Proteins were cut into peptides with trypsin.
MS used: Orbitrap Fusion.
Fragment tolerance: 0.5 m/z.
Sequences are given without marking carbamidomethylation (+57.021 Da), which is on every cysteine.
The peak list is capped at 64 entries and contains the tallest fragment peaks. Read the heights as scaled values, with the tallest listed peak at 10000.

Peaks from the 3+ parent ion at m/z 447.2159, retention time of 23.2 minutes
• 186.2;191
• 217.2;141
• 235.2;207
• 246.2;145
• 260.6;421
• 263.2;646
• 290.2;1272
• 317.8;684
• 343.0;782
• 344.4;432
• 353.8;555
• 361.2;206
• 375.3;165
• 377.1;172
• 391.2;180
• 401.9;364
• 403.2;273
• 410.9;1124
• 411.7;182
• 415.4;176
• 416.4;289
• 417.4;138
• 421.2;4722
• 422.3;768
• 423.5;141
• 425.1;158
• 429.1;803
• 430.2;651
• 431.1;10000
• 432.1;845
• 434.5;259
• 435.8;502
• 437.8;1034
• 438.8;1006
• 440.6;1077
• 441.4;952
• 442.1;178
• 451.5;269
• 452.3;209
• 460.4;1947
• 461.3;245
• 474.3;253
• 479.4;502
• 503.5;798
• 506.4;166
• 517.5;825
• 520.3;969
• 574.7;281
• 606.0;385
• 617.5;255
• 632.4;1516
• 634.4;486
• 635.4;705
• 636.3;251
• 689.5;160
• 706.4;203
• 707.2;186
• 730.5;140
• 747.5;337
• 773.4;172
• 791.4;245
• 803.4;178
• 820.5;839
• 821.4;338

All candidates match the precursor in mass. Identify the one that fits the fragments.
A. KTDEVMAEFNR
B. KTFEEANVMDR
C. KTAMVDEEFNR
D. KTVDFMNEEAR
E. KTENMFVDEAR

B, i.e. KTFEEANVMDR. Matched b and y ions per candidate: 5 for A, 16 for B, 5 for C, 5 for D and 4 for E.

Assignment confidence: 99%
Peak labels:
  290.2 y2
  317.8 y5++
  410.9 b7++
  421.2 y3
  422.3 y3 13C
  460.4 b8++
  520.3 y4
  634.4 y5
  635.4 b5
  636.3 b5 13C
  706.4 b6
  820.5 b7
  821.4 b7 13C